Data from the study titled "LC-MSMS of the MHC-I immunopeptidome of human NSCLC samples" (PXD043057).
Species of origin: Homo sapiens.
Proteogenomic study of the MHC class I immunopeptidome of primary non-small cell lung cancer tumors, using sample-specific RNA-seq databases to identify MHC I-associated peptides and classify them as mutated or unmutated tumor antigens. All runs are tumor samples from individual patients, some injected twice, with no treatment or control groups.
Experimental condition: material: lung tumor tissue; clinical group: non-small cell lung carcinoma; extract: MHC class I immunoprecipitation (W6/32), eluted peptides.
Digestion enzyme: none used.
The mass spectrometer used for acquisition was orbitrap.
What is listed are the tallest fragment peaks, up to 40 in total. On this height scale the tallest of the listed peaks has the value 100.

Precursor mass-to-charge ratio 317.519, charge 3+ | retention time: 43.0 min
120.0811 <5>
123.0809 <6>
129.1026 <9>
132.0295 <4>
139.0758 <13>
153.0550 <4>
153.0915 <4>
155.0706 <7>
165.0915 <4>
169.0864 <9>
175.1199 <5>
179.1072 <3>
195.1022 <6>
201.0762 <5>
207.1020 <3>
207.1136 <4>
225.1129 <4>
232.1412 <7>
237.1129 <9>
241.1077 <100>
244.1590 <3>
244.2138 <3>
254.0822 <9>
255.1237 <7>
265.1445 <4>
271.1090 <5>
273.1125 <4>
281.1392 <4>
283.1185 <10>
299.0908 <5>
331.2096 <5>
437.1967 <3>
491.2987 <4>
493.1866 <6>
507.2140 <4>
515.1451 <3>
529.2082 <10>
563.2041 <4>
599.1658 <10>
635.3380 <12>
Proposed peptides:
#1 SFKGVTVGR	highly likely
PTMs: none
Chemical formula: C42H71N13O12
Monoisotopic mass: 949.5345 Da
Backbone bonds with an ion: 3 of 8
Source protein: Lysine-specific histone demethylase 2 (KDM1B, Q8NB78)
Residues: 426-434
Taxon: Homo sapiens
Neutral mass: 949.535 Da
Order taken from the database: S1-T6
Fragment ions: 175.12 is y1+, 232.14 is y2+, 331.21 is y3+, 207.11 is a2+, 120.08 is Imm-F